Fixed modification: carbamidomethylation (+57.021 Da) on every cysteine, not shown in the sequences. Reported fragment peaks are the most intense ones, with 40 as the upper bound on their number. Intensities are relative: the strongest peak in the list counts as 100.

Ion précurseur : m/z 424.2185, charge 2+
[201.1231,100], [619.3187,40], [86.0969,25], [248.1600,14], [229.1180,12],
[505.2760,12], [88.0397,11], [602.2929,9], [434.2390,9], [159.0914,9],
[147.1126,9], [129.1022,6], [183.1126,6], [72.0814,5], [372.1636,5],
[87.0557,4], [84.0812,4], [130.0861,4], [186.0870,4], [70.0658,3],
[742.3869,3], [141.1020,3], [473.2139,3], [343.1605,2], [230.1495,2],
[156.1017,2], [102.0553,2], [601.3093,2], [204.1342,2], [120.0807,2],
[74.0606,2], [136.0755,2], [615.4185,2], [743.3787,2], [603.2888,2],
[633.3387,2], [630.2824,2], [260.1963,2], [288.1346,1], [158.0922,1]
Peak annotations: 201.1231 a(2), 619.3187 y(5), 86.0969 imm. L/I, 248.1600 y(2), 229.1180 b(2), 505.2760 y(4), 88.0397 a(1), 602.2929 y(5)-NH3, 434.2390 y(3), 159.0914 imm. W, 147.1126 y(1), 129.1022 y(1)-H2O, 372.1636 NAW internal, 87.0557 imm. N, 84.0812 imm. K-NH3, 130.0861 y(1)-NH3, 186.0870 NA internal, 473.2139 NAWT internal, 343.1605 b(3), 230.1495 y(2)-H2O, 601.3093 y(5)-H2O, 74.0606 imm. T, 288.1346 WT internal, 158.0922 NA-CO internal
Possible sequences: {"DLNAWTK": "99%"}
Mods: none; Calculated mass: 846.4236 Da; Precursor mass error: -1.3 ppm; Matched intensity: 88%; Source protein: Transcription intermediary factor 1-beta (TRIM28, Q13263); Measured neutral mass: 846.422 Da

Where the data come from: Source organism: Homo sapiens. The study asks how the E3 ubiquitin ligase SMURF2 binds, ubiquitinates and regulates the transcriptional corepressor KAP1. FLAG-KAP1 was co-expressed in HEK293T cells with wild-type SMURF2, catalytically inactive SMURF2 (CG) or an empty MYC vector. FLAG-KAP1 complexes were immunoprecipitated and analysed by mass spectrometry to define the KAP1 interactome and its ubiquitination. Sample conditions: strain: HEK293T; material: cells; genotype: FLAG-KAP1 overexpression. Cleaved with trypsin. Instrument: Q Exactive; fragmentation: HCD.